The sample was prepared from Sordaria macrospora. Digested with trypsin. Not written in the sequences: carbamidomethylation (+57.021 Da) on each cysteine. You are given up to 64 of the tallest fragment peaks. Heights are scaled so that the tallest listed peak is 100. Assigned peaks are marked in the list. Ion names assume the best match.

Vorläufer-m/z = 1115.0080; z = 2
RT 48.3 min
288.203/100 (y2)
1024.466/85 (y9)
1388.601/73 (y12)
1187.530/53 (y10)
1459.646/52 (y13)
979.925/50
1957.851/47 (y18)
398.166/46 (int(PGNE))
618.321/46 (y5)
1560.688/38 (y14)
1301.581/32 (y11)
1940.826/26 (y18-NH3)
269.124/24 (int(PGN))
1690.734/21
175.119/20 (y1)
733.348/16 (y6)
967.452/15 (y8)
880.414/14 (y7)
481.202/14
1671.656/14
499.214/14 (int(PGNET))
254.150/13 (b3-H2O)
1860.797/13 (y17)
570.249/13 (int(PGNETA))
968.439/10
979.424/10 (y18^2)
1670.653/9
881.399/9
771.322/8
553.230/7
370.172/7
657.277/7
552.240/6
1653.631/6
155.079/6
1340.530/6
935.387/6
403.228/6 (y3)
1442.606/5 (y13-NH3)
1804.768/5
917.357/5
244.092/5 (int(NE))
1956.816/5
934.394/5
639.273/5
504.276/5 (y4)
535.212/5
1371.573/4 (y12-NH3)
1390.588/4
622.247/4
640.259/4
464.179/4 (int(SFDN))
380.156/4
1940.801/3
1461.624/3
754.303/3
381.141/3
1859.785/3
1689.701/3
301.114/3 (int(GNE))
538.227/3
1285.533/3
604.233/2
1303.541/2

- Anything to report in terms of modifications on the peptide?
  No modification to report.

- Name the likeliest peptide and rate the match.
  #1 GTIPGNETASNYGSFDNTDIR [near certain, 99%]

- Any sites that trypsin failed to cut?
  No.

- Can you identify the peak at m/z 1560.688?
  The peak at m/z 1560.688 is the ion y14, which here means the last 14 residues (TASNYGSFDNTDIR), charge 1+.

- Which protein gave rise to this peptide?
  Uncharacterized protein (SMACR_04373, A0A8S8ZHL8), residues 214 to 234.

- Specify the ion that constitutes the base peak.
  Peak at m/z 288.203, assigned y2: the last 2 residues (IR), charge 1+.